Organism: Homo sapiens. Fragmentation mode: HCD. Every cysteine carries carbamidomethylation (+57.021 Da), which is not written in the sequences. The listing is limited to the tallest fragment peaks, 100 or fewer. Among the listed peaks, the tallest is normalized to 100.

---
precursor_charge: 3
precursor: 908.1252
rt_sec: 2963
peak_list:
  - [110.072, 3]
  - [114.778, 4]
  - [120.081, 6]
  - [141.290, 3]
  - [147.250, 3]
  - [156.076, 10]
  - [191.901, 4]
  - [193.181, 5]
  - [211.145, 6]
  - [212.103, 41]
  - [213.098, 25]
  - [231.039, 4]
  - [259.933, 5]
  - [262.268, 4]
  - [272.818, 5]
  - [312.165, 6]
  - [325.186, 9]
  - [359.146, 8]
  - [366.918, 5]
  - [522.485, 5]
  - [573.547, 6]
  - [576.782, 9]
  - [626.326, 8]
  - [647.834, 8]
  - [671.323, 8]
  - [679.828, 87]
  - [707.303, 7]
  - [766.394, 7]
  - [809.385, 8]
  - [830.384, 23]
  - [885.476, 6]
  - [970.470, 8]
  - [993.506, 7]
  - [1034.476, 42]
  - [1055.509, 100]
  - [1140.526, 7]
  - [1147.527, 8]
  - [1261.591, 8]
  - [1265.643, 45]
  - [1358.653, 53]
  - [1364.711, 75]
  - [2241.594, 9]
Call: FVDVIHTDGAPIVPNLGFGM(+15.99)SQVVGH
Probability correct: 90%
Formula: C123H188N32O36S | Calculated monoisotopic mass: 2721.3585 Da | Intensity explained: 82% | Backbone bonds with an ion: 11 of 25 | Measured neutral mass: 2721.354 Da
Assignments: 1055.509: b10, 679.828: y13^2, 1364.711: b13, 1358.653: y13, 1265.643: b12, 1034.476: y10, 212.103: internal-PN, 213.098: y2, 830.384: y8, 156.076: y1, 325.186: internal-PNL, 576.782: b11^2, 626.326: y6, 970.470: y10-64, 671.323: y13-17^2, 1261.591: y12, 312.165: y3, 211.145: internal-PI, 120.081: imm. F, 110.072: imm. H